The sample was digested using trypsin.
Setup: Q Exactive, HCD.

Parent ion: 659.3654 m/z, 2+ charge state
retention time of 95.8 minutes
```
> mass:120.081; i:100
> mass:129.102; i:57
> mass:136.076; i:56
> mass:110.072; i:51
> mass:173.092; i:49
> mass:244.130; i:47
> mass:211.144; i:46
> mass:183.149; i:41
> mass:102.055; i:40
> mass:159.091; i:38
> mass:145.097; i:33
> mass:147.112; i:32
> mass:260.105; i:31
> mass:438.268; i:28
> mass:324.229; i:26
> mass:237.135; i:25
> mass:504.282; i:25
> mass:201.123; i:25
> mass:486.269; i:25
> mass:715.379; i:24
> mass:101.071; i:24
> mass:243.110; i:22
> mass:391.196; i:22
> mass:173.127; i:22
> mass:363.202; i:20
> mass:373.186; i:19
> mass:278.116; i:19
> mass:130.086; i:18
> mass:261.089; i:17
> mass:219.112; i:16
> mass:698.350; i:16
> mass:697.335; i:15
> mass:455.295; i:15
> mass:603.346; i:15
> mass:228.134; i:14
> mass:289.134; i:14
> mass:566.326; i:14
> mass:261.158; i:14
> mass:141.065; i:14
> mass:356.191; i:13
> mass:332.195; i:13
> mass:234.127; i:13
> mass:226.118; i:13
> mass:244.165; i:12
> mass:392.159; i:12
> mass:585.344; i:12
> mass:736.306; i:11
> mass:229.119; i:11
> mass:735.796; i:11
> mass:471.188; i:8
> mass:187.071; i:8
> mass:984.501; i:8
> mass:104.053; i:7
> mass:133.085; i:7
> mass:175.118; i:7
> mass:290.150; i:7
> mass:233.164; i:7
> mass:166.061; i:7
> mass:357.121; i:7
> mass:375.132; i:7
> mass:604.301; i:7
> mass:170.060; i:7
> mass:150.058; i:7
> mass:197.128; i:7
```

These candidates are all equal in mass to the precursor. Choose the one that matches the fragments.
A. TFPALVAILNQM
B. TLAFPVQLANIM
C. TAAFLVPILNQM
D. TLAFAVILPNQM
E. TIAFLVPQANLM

C, namely TAAFLVPILNQM.

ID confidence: very strong, 99%
Fragment assignments: F immonium at 120.08, b2 at 173.09, b3 at 244.13, a2 at 145.10, y2-18 at 260.11, internal-PILN at 438.27, internal-PIL at 324.23, b5 at 504.28, b5-18 at 486.27, y6 at 715.38, Q immonium at 101.07, b4 at 391.20, a4 at 363.20, b4-18 at 373.19, y2 at 278.12, y2-17 at 261.09, y6-17 at 698.35, b6 at 603.35, internal-PILNQ at 566.33, internal-LNQ at 356.19, internal-AFL at 332.20, b3-18 at 226.12, y3 at 392.16, b6-18 at 585.34, M immonium at 104.05, internal-AAF at 290.15, y3-17 at 375.13, y1 at 150.06